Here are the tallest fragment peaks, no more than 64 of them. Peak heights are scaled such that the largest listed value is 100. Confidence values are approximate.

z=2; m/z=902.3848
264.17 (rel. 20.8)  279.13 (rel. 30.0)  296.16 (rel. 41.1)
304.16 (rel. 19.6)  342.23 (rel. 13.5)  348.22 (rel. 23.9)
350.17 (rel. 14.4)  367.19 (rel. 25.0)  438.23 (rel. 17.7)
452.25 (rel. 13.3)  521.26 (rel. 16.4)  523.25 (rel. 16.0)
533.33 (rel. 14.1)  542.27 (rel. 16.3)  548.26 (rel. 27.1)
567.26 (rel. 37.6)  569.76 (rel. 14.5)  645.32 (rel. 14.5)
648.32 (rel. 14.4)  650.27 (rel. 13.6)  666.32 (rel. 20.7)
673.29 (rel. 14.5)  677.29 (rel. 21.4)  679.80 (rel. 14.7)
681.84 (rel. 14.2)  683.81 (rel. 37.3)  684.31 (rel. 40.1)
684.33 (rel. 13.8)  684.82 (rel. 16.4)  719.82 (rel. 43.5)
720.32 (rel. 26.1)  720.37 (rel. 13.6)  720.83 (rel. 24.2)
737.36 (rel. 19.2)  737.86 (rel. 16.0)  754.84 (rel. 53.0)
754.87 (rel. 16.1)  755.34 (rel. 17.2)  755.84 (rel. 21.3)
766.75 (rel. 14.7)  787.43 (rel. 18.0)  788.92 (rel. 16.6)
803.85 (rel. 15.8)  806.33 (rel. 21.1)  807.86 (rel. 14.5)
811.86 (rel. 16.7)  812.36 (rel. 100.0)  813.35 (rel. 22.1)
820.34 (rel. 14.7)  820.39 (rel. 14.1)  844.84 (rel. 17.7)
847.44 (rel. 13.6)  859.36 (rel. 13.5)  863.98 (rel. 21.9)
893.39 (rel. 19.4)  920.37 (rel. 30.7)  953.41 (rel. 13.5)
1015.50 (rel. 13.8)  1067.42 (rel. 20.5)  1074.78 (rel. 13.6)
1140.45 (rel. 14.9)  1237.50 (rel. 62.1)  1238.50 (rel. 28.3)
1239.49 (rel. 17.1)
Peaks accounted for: 296.16 = y2 +NY; 367.19 = y3 +A; 438.23 = y4 +A; 567.26 = y5 +E; 666.32 = y6 +V; 737.36 = y7 +A; 548.26 = b4; 677.29 = b5 +E; 806.33 = b6 +E; 920.37 = b7 +N; 1067.42 = b8 +F; 1237.50 = b10 +AV; 683.81 = b11++ +E; 754.84 = b13++ +AA; 279.13 = y2-NH3; 350.17 = y3-NH3; 648.32 = y6-H2O; 720.32 = y7-NH3; 893.39 = parent-H2O++
Sequences that fit: {"MREMEENFAVEAANY": "99%"}
Mods: none
Calculated mass: 1802.7604 Da
Error: -2.9 ppm
Share of listed intensity explained: 38%
Protein: Vimentin (VIM, P08670)
Position in protein: 344-358
Taxon: Homo sapiens
Cleavage: one end was not made by the enzyme
Residues whose order the peaks leave open: M1-M4, N14-Y15

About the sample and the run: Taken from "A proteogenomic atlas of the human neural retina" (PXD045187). Derived from Homo sapiens. Proteolytic enzyme: chymotrypsin. The mass spectrometer used for acquisition was timsTOF Pro 2. Fragment m/z values are accurate only to about 0.5.